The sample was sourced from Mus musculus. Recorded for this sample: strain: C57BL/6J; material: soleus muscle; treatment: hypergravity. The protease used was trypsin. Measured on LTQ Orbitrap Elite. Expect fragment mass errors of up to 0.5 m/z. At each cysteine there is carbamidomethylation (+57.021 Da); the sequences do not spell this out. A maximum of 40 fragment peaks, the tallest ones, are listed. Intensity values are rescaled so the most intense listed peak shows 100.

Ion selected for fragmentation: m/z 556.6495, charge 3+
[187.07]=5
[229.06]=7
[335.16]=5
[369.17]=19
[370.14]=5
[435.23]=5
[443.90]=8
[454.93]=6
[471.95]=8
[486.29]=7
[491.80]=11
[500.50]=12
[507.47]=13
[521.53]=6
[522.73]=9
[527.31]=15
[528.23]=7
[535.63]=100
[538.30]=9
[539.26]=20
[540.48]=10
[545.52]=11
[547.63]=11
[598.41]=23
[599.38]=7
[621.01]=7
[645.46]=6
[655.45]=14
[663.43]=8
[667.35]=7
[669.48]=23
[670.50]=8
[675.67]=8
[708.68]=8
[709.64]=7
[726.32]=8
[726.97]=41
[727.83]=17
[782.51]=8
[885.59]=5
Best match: LTQVLNTHYVAPRR [fairly high, 90%]
PTMs: none
Monoisotopic mass: 1666.9267 Da
Precursor error: -0.0 ppm
Bond coverage: 5 of 13
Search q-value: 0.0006
Peak assignments: {"y(5)": 598.41, "y(8)²⁺": 500.50, "y(11)²⁺": 663.43, "y(12)²⁺": 726.97, "b(9)²⁺": 535.63, "b(11)²⁺": 621.01, "b(5)-NH3": 538.30, "a(2)": 187.07, "b(6) or b(12)²⁺": 669.48, "y(5) 13C": 599.38}